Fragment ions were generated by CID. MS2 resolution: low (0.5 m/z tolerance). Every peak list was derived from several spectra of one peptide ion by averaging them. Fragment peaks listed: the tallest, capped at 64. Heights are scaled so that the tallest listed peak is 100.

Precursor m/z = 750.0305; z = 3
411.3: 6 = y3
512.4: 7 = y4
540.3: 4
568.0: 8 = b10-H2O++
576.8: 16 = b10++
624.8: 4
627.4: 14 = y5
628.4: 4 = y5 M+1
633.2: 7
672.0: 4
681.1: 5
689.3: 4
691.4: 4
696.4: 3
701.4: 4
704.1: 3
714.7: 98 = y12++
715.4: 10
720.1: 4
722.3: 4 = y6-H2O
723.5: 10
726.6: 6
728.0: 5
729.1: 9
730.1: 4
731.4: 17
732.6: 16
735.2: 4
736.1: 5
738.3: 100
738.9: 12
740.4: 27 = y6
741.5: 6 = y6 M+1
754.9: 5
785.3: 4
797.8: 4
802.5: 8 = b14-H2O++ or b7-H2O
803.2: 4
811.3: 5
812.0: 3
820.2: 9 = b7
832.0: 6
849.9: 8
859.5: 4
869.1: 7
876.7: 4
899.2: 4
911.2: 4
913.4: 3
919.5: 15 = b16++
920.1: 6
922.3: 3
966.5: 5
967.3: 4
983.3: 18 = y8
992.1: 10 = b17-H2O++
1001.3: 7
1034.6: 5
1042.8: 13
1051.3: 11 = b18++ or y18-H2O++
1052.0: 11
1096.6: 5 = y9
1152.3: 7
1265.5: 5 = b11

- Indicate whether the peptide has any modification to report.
  No.

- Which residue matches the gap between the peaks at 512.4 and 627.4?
  The gap equals 115.0 and corresponds to aspartate (D), which has a residue mass of 115.0.

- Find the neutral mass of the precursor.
  Neutral mass = 3 × (m/z − 1.00728) = 2247.070 Da.

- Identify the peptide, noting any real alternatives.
  1) QEFQSTVFNALNELDTYTK - 0.99

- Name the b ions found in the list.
  b7, b10, b11 and b16.

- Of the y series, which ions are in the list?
  y3, y4, y5, y6, y8, y9 and y12.

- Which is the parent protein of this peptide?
  Uncharacterized protein C4B3.18 (SPCC4B3.18, Q9USK7), residues 122 to 140.

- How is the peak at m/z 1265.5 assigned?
  The ion at m/z 1265.5 is b11, corresponding to the first 11 residues (QEFQSTVFNAL), charge 1+.